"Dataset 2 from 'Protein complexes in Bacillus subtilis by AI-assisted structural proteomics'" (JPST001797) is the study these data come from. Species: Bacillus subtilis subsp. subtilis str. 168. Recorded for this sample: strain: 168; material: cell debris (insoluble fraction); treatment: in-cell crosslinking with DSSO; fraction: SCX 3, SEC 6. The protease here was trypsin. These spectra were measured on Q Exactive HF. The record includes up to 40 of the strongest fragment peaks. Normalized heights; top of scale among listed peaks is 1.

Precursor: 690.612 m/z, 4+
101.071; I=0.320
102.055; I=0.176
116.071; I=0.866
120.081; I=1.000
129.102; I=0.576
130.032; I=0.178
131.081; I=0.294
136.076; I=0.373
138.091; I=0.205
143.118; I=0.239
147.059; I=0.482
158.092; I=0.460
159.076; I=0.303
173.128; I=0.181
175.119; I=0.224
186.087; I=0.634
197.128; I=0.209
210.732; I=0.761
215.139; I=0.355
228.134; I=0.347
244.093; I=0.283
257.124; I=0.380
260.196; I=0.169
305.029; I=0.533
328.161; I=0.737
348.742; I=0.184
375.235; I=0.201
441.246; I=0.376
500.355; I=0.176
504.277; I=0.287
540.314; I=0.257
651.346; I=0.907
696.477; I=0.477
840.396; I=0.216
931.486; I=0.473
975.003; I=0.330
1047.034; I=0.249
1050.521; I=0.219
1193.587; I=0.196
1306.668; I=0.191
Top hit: NAAVIVQESGADALKLEGGEGVFESIR, 90%
Cleavages seen: 7 of 26
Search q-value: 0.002
Source protein: 3-methyl-2-oxobutanoate hydroxymethyltransferase (panB, A3F346)
Residues: 98-124
Taxon: Bacillus subtilis
Residues whose order the peaks leave open: N1-A2, V4-E17, G18-V22, S25-I26
Fragment annotation:
y1: 175.119
y3: 375.235
y4: 504.277
y5: 651.346
y10: 1050.521
b2: 186.087
b3: 257.124
a2: 158.092
internal GAD: 244.093
Imm-Q: 101.071
Imm-E: 102.055
Imm-F: 120.081